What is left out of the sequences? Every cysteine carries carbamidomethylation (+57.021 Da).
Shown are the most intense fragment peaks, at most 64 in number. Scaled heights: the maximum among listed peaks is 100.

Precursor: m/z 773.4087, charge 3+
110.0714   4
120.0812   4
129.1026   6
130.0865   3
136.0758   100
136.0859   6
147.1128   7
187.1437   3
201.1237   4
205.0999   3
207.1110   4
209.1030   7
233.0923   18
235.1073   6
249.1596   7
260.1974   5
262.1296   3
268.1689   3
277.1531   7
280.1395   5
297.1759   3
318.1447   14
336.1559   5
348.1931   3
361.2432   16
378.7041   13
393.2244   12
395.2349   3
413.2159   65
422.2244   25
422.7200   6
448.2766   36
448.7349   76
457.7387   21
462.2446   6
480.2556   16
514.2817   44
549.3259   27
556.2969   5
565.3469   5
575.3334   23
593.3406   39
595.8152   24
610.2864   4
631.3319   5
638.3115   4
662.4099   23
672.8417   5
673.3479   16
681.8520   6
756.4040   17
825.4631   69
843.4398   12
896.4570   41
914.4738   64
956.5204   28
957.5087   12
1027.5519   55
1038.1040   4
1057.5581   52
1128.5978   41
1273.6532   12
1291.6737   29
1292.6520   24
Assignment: HAALSIYSALYATMYITSTIK, almost certain
Calculated monoisotopic mass: 2317.2028 Da
Error: +0.6 ppm
Share of listed intensity explained: 91%
From protein: Phospholipid phosphatase-related protein type 1 (PLPPR1, Q8TBJ4)
Protein's organism: Homo sapiens
Measured neutral mass: 2317.204 Da
Residues the ladder does not order: H1-A2
Fragment annotation: 110.0714 [immonium H]; 129.1026 [y(1)-H2O]; 130.0865 [y(1)-NH3]; 136.0758 [immonium Y]; 147.1128 [y(1)]; 201.1237 [int. LS]; 207.1110 [int. YA-CO]; 209.1030 [b(2)]; 235.1073 [int. YA]; 249.1596 [int. IY-CO]; 260.1974 [y(2)]; 262.1296 [b(3)-H2O]; 277.1531 [int. IY]; 280.1395 [b(3)]; 297.1759 [b(6) 2+]; 318.1447 [int. YAT-H2O]; 336.1559 [int. YAT]; 348.1931 [int. ALY]; 361.2432 [y(3)]; 378.7041 [b(7) 2+]; 393.2244 [b(4)]; 413.2159 [b(8)-H2O 2+]; 422.2244 [b(8) 2+]; 448.2766 [y(4)]; 448.7349 [b(9)-H2O 2+]; 457.7387 [b(9) 2+]; 462.2446 [b(5)-H2O]; 480.2556 [b(5)]; 514.2817 [b(10) 2+]; 549.3259 [y(5)]; 556.2969 [y(10)-NH3 2+]; 565.3469 [a(6)]; 575.3334 [b(6)-H2O]; 593.3406 [b(6)]; 595.8152 [b(11) 2+]; 631.3319 [b(12) 2+]; 662.4099 [y(6)]; 672.8417 [b(13)-H2O 2+]; 681.8520 [b(13) 2+]; 756.4040 [b(7)]; 825.4631 [y(7)]; 843.4398 [b(8)]; 896.4570 [b(9)-H2O]; 914.4738 [b(9)]; 956.5204 [y(8)]; 1027.5519 [b(10)]; 1057.5581 [y(9)]; 1128.5978 [y(10)]; 1273.6532 [y(11)-H2O]; 1291.6737 [y(11)]

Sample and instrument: The sample was obtained from Homo sapiens. Enzyme: trypsin. The method of fragmentation was HCD.